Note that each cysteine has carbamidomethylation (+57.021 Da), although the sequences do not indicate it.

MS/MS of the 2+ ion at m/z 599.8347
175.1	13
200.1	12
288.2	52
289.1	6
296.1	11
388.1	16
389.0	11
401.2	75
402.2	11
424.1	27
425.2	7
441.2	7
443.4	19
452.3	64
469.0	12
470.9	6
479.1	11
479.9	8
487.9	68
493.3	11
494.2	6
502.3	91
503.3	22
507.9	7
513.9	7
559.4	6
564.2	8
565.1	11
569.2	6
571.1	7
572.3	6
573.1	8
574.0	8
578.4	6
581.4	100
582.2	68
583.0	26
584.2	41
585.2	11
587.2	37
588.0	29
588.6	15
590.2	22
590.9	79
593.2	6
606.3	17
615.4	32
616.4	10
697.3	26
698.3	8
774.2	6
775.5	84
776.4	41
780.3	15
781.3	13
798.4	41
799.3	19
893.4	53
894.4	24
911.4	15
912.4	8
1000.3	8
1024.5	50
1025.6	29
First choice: (pyro)-QIAQCLTLLR
Estimated probability: 0.99
Modified residues: cyclisation to pyroglutamate on the N-terminus; Chemical formula: C52H91N15O15S; Precursor error: +0.7 ppm; Matched intensity: 65%; Cleavages seen: 8 of 9; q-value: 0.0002; Protein: Uncharacterized protein (CHLRE_06g259850v5, A8HXM1); Observed mass: 1197.655 Da
Peak annotations:
502.3 → y4
775.5 → y6
590.9 → precursor-18^2
401.2 → y3
487.9 → y8^2
452.3 → y7^2
893.4 → b8-18
288.2 → y2
1024.5 → b9
584.2 → b5
798.4 → b7
776.4 → y6 isotope
615.4 → y5
1025.6 → b9 isotope
424.1 → b4
697.3 → b6
503.3 → y4 isotope
443.4 → y7-18^2
799.3 → b7 isotope
911.4 → b8
780.3 → b7-18
175.1 → y1
585.2 → b5 isotope
296.1 → b3
402.2 → y3 isotope
616.4 → y5 isotope
698.3 → b6 isotope
912.4 → b8 isotope
425.2 → b4 isotope

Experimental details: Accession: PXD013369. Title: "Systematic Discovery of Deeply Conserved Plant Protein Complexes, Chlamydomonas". The sample was prepared from Chlamydomonas reinhardtii. Experimental condition: run type: fraction series; strain: UTEX 2337 (cell wall-less); material: whole cells; extract: nuclear extract (CelLytic PN kit); method: size exclusion fractionation (BioSep-SEC-s4000), Orbitrap Fusion; fraction: 14. Protease used: trypsin. Fragments were measured at unit resolution, so match them within 0.5 m/z.